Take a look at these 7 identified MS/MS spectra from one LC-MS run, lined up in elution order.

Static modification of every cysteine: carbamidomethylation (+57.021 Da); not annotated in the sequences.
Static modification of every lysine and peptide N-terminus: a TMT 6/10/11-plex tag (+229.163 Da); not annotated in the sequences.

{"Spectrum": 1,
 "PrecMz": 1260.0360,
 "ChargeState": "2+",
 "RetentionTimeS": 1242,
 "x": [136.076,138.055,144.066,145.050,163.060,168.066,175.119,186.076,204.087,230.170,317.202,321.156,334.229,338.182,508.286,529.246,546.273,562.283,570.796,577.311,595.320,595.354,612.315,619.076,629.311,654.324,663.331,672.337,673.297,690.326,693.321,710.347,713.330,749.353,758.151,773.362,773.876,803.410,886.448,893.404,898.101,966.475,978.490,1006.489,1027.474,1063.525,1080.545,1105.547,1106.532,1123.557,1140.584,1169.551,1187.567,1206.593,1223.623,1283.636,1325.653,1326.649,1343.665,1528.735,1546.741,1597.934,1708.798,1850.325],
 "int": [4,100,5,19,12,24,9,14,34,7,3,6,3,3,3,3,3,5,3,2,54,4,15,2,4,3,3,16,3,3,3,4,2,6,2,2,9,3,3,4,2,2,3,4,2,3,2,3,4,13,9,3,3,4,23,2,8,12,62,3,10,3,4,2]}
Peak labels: 136.076 Y immonium | 138.055 ox HexNAc fragment | 144.066 ox HexNAc fragment | 168.066 ox HexNAc-2H2O | 175.119 y1 | 186.076 ox HexNAc-H2O | 204.087 ox HexNAc | 230.170 intact tag | 317.202 b1 | 321.156 y2-NH3 | 338.182 y2 | 508.286 y4 | 529.246 b3-NH3 | 546.273 b3 | 570.796 Y0²⁺ | 577.311 y5-H2O | 595.320 y5 | 672.337 Y1²⁺ | 673.297 b5-NH3 | 690.326 b5 | 693.321 y6-NH3 | 710.347 y6 | 773.876 Y2²⁺ | 803.410 b6 | 966.475 b7 | 1140.584 Y0 | 1343.665 Y1 | 1546.741 Y2 | 1708.798 Y3
Possible identities:
  SN(+1378.48)DSGIYR [good, 90%]
Mods: an N-glycan of composition HexNAc2Hex6 on N2; Elemental formula: C97[13C]4H164N15[15N]O57; Observed mass: 2518.057 Da

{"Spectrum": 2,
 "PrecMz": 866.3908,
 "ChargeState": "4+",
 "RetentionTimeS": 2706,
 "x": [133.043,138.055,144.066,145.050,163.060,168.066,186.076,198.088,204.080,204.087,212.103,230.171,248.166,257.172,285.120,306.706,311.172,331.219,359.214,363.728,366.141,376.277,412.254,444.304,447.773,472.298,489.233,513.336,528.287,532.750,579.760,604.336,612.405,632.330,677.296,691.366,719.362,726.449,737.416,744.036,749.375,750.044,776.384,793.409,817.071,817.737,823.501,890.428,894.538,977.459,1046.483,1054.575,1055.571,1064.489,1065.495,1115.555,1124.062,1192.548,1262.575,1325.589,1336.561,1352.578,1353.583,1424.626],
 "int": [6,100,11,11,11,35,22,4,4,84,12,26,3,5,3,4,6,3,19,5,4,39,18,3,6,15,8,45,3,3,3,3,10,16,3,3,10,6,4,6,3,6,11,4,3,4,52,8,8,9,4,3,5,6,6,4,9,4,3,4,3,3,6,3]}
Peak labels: 133.043 C(cam) immonium | 138.055 ox HexNAc fragment | 144.066 ox HexNAc fragment | 168.066 ox HexNAc-2H2O | 186.076 ox HexNAc-H2O | 204.087 ox HexNAc | 212.103 internal PN | 230.171 intact tag | 257.172 y2²⁺ | 306.706 y3²⁺ | 311.172 internal PNV | 331.219 a1 | 359.214 b1 | 363.728 y4²⁺ | 366.141 ox HexHexNAc | 376.277 y1 | 412.254 y5²⁺ | 444.304 a2 | 447.773 y6²⁺ | 472.298 b2 | 513.336 y2 | 604.336 a3 | 612.405 y3 | 632.330 b3 | 691.366 a4 | 719.362 b4 | 726.449 y4 | 749.375 Y0³⁺ | 776.384 b5 | 817.071 Y1³⁺ | 823.501 y5 | 890.428 b6 | 894.538 y6 | 977.459 b7 | 1046.483 b8-H2O | 1054.575 y7 | 1064.489 b8 | 1065.495 b8 isotope | 1192.548 b9 | 1352.578 b10
Possible identities:
  EICSGN(+1216.42)SSQCAPNVHK [good, 90%]
Mods: an N-glycan of composition HexNAc2Hex5 on N6; Elemental formula: C132[13C]8H230N28[15N]2O66S2; Observed mass: 3461.534 Da

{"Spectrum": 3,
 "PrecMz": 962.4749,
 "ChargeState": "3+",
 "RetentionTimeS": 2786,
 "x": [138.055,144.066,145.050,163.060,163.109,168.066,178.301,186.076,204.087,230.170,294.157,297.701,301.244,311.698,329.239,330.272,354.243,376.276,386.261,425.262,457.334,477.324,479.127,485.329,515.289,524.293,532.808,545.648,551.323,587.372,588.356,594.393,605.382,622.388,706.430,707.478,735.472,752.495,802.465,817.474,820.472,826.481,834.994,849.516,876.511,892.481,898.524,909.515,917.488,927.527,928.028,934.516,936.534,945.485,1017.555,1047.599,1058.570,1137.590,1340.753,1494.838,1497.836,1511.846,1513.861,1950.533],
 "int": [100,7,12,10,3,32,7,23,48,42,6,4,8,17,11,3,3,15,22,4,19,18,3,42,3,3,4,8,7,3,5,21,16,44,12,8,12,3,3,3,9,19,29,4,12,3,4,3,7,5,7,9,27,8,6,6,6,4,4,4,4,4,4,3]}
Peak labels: 138.055 ox HexNAc fragment | 144.066 ox HexNAc fragment | 168.066 ox HexNAc-2H2O | 186.076 ox HexNAc-H2O | 204.087 ox HexNAc | 230.170 intact tag | 294.157 internal GVH | 301.244 a1 | 311.698 b4²⁺ | 329.239 b1 | 376.276 y1 | 386.261 b2 | 425.262 b6²⁺ | 457.334 a3 | 477.324 y2 | 485.329 b3 | 524.293 b8-NH3²⁺ | 532.808 b8²⁺ | 587.372 y3-H2O | 588.356 y3-NH3 | 594.393 a4 | 605.382 y3 | 622.388 b4 | 706.430 y4 | 707.478 a5 | 735.472 b5 | 802.465 y5-H2O | 820.472 y5 | 834.994 Y0²⁺ | 849.516 b6 | 917.488 y6-NH3 | 934.516 y6 | 936.534 Y1²⁺ | 1047.599 y7 | 1340.753 y10
Possible identities:
  VGVHIN(+1216.42)NTQTK [good, 90%]
Mods: an N-glycan of composition HexNAc2Hex5 on N6; Elemental formula: C113[13C]8H203N21[15N]2O56; Observed mass: 2884.403 Da

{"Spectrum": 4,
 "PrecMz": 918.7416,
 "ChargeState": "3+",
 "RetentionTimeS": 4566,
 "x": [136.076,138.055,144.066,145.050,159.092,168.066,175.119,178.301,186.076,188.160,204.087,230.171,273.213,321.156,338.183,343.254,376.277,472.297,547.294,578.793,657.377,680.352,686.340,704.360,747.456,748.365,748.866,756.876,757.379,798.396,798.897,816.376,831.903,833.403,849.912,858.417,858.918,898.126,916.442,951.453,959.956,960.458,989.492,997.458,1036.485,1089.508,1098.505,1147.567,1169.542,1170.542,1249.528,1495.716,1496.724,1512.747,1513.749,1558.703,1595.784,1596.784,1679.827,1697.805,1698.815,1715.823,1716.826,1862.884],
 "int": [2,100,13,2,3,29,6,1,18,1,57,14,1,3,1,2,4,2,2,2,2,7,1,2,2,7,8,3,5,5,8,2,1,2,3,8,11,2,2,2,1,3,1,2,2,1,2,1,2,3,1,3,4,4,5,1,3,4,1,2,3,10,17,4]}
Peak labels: 136.076 Y immonium | 138.055 ox HexNAc fragment | 144.066 ox HexNAc fragment | 159.092 W immonium | 168.066 ox HexNAc-2H2O | 175.119 y1 | 186.076 ox HexNAc-H2O | 204.087 ox HexNAc | 230.171 intact tag | 321.156 y2-NH3 | 338.183 y2 | 680.352 y5 | 704.360 b5 | 756.876 Y0²⁺ | 757.379 Y0²⁺ isotope | 816.376 b6-NH3 | 833.403 b6 | 858.417 Y1²⁺ | 858.918 Y1²⁺ isotope | 959.956 Y2²⁺ | 989.492 b8 | 997.458 y8 | 1098.505 y9 | 1169.542 y10 | 1170.542 y10 isotope | 1512.747 Y0 | 1513.749 Y0 isotope | 1715.823 Y1 | 1716.826 Y1 isotope
Possible identities:
  N(+1241.45)ATGMEVGWYR [good, 90%]
Mods: an N-glycan of composition HexNAc3Hex3Fuc1 on N1; Elemental formula: C112[13C]4H181N20[15N]O53S; Observed mass: 2753.203 Da

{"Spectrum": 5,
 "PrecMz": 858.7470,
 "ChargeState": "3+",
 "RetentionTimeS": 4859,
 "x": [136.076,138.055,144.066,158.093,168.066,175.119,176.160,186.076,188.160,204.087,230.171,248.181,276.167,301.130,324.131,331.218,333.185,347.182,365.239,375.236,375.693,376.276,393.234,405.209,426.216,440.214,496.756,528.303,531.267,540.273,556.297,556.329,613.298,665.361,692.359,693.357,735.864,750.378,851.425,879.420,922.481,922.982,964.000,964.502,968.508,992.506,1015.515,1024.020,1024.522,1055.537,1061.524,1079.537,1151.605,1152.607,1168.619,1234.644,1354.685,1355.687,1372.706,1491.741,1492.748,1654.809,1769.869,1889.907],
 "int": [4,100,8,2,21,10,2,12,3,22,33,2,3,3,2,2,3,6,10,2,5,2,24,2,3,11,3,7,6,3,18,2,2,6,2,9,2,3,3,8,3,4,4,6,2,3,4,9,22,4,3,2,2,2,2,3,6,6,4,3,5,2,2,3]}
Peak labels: 136.076 Y immonium | 138.055 ox HexNAc fragment | 144.066 ox HexNAc fragment | 158.093 y1-NH3 | 168.066 ox HexNAc-2H2O | 175.119 y1 | 186.076 ox HexNAc-H2O | 204.087 ox HexNAc | 230.171 intact tag | 276.167 y2 | 301.130 internal YH | 324.131 internal HGE | 347.182 b3²⁺ | 365.239 a1 | 375.236 y3 | 375.693 b4²⁺ | 393.234 b1 | 440.214 b5²⁺ | 496.756 b6²⁺ | 528.303 a2 | 531.267 b7-H2O²⁺ | 540.273 b7²⁺ | 556.297 b2 | 665.361 a3 | 693.357 b3 | 750.378 b4 | 851.425 a5 | 879.420 b5 | 922.481 Y0²⁺ | 922.982 Y0²⁺ isotope | 992.506 b6 | 1024.020 Y1²⁺ | 1061.524 b7-H2O | 1079.537 b7 | 1151.605 y10 | 1152.607 y10 isotope | 1355.687 b9
Possible identities:
  YYHGELSYLN(+730.26)VTR [good, 90%]
Mods: an N-glycan of composition HexNAc2Hex2 on N10; Elemental formula: C110[13C]4H173N22[15N]O44; Observed mass: 2573.219 Da

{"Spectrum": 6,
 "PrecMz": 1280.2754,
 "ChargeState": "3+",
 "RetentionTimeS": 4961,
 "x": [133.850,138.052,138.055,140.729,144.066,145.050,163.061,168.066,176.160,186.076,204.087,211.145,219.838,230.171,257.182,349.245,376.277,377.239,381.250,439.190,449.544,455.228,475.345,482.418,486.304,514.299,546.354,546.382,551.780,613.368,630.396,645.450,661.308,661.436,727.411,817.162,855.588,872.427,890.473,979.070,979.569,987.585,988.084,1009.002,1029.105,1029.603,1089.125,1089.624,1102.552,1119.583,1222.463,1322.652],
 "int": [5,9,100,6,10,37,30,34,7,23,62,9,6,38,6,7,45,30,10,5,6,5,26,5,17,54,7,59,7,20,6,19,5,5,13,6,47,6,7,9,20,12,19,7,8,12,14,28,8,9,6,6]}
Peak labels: 138.055 ox HexNAc fragment | 144.066 ox HexNAc fragment | 168.066 ox HexNAc-2H2O | 186.076 ox HexNAc-H2O | 204.087 ox HexNAc | 211.145 internal PL | 230.171 intact tag | 349.245 a1 | 376.277 y1 | 377.239 b1 | 381.250 internal PLVA | 475.345 y2 | 486.304 a2 | 514.299 b2 | 546.382 y3 | 551.780 b7-NH3²⁺ | 613.368 b3 | 645.450 y4 | 727.411 b4 | 855.588 y6 | 890.473 b5 | 987.585 Y0²⁺ | 988.084 Y0²⁺ isotope | 1089.125 Y1²⁺ | 1089.624 Y1²⁺ isotope | 1102.552 b7-NH3 | 1119.583 b7
Possible identities:
  FHVN(+1864.63)YTQPLVAVK [good, 90%]
Mods: an N-glycan of composition HexNAc2Hex9 on N4; Elemental formula: C158[13C]8H266N22[15N]2O77; Observed mass: 3837.804 Da

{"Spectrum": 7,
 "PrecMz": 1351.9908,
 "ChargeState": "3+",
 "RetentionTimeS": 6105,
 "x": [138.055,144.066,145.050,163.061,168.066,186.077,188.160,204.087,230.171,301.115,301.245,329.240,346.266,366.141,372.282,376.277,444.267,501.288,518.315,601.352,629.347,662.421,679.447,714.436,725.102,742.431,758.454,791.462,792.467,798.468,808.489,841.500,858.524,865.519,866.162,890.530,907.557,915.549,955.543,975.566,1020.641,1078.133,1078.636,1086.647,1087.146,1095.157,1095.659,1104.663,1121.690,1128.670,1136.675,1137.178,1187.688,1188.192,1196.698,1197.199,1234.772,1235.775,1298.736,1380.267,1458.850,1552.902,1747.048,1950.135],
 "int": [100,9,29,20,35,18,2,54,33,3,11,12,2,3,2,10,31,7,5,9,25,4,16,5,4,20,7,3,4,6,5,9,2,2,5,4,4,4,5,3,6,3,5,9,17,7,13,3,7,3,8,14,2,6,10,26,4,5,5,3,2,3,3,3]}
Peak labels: 138.055 ox HexNAc fragment | 144.066 ox HexNAc fragment | 168.066 ox HexNAc-2H2O | 186.077 ox HexNAc-H2O | 204.087 ox HexNAc | 230.171 intact tag | 301.115 internal DGQ | 301.245 a1 | 329.240 b1 | 366.141 ox HexHexNAc | 376.277 y1 | 444.267 b2 | 501.288 b3 | 601.352 a4 | 629.347 b4 | 662.421 y3-NH3 | 679.447 y3 | 714.436 a5 | 742.431 b5 | 791.462 y4-NH3 | 808.489 y4 | 841.500 b6 | 890.530 y5-NH3 | 907.557 y5 | 955.543 b7 | 1020.641 y6 | 1095.157 Y0²⁺ | 1095.659 Y0²⁺ isotope | 1104.663 y7-NH3 | 1121.690 y7 | 1196.698 Y1²⁺ | 1197.199 Y1²⁺ isotope | 1234.772 y8 | 1235.775 y8 isotope
Possible identities:
  VDGQLVN(+1864.63)LTLVEFRK [good, 90%]
Mods: an N-glycan of composition HexNAc2Hex9 on N7; Elemental formula: C164[13C]8H287N25[15N]2O82; Observed mass: 4052.951 Da

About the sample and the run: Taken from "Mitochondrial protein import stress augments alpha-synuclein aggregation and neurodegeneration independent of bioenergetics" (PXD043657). Sample: Mus musculus. Protein cleavage by trypsin. Spectrometer: Orbitrap Fusion Lumos.